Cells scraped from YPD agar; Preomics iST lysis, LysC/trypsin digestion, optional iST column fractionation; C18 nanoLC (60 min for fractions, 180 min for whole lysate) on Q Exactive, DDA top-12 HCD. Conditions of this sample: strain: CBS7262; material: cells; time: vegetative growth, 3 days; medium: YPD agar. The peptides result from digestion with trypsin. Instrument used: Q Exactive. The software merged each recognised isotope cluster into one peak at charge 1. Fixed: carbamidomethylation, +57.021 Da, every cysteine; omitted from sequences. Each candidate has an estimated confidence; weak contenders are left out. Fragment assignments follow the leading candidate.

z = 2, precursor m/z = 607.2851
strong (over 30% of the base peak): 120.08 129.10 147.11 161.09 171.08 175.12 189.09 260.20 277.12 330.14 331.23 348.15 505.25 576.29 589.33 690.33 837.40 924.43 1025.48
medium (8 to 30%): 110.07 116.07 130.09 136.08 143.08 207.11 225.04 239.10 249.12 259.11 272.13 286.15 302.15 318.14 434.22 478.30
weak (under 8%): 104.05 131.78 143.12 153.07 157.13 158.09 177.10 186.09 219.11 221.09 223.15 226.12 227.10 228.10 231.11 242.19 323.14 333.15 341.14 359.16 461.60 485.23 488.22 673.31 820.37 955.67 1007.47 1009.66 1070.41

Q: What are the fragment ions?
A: 175.12: y1, 434.22: y3, 505.25: y4, 576.29: y5, 690.33: y6, 837.40: y7, 924.43: y8, 1025.48: y9, 189.09: b2, 158.09: y1-NH3, 286.15: y2-NH3, 673.31: y6-NH3, 820.37: y7-NH3, 1007.47: y9-H2O, 171.08: b2-H2O, 272.13: b3-H2O, 359.16: b4-H2O, 161.09: a2, 143.08: int. AA, 186.09: int. NA, 333.15: int. FNA, 104.05: imm M, 120.08: imm F

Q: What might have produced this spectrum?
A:
1) TSTSFNAAMQR (confidence 99%)

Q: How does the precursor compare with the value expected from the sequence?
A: Theoretical m/z = 607.2851, thus error = -0.1 ppm.

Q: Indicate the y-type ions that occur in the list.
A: y1, y3, y4, y5, y6, y7, y8 and y9.

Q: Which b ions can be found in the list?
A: b2.